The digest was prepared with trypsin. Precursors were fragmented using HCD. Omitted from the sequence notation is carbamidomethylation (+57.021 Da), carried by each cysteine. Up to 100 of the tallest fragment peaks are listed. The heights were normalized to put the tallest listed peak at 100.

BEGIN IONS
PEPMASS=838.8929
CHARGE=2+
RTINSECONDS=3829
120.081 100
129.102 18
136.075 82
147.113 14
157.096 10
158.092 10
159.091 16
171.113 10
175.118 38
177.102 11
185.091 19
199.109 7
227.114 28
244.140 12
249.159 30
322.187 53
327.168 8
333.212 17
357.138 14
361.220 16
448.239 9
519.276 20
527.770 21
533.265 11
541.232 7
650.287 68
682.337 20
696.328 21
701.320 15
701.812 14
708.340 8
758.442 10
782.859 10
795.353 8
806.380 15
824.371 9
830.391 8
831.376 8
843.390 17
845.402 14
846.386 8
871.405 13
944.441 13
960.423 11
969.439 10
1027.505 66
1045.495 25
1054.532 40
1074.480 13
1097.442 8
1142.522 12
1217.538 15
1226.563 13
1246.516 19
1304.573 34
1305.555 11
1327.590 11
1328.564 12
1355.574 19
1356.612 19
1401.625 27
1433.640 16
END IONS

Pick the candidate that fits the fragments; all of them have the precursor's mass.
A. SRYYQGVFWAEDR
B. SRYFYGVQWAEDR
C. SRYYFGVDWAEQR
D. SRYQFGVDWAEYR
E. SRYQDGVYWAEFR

E, sequence SRYQDGVYWAEFR. Compare the matched b and y ions: 3 for A, 3 for B, 3 for C, 5 for D and 12 for E.

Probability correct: 99%
Annotation: 175.118 y1, 322.187 y2, 708.340 y5, 871.405 y6, 1027.505 y8, 1142.522 y9, 1433.640 y11, 244.140 b2, 650.287 b5, 806.380 b7, 969.439 b8, 1226.563 b10, 158.092 y1-NH3, 227.114 b2-NH3, 830.391 p-NH3++, 129.102 int(GV-CO), 157.096 int(GV), 120.081 imm. F, 136.075 imm. Y, 159.091 imm. W